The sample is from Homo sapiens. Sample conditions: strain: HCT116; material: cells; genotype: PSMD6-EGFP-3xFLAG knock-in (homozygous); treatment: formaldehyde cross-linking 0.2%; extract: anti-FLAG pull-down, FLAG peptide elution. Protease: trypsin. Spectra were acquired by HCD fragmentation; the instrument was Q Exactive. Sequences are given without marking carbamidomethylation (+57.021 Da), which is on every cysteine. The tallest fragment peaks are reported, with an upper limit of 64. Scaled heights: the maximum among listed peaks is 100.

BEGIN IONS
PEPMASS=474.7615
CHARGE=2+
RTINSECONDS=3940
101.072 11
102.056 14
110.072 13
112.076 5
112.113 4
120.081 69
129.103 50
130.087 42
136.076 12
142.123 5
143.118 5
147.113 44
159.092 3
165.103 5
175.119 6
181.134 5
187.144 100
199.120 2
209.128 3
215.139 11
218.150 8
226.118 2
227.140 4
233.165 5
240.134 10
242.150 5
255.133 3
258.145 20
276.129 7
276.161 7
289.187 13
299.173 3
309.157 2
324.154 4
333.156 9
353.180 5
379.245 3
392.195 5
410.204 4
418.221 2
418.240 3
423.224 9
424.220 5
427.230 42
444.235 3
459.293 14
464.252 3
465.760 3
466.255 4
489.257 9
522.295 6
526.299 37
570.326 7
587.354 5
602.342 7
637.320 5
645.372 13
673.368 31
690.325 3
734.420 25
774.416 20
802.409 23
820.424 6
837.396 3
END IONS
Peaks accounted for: imm E at 102.056, imm F at 120.081, y1-H2O at 129.103, y1-NH3 at 130.087, y1 at 147.113, b1 at 199.120, y2-H2O at 258.145, b3-NH3 at 410.204, y3 at 423.224, b3 at 427.230, precursor-H2O^2+ at 465.760, y4 at 522.295, b4 at 526.299, y5 at 637.320, a5 at 645.372, b5 at 673.368, a6 at 774.416, b6 at 802.409
Best match: [+42.0106]-RLDVFEK
Match probability: 85%
Modifications: acetylation on the N-terminus
Share of listed intensity explained: 53%
Bonds covered: 6 of 6
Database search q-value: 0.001
Protein match: 26S proteasome non-ATPase regulatory subunit 1 (PSMD1, Q99460)
Protein positions: 159-165
Protein's organism: Homo sapiens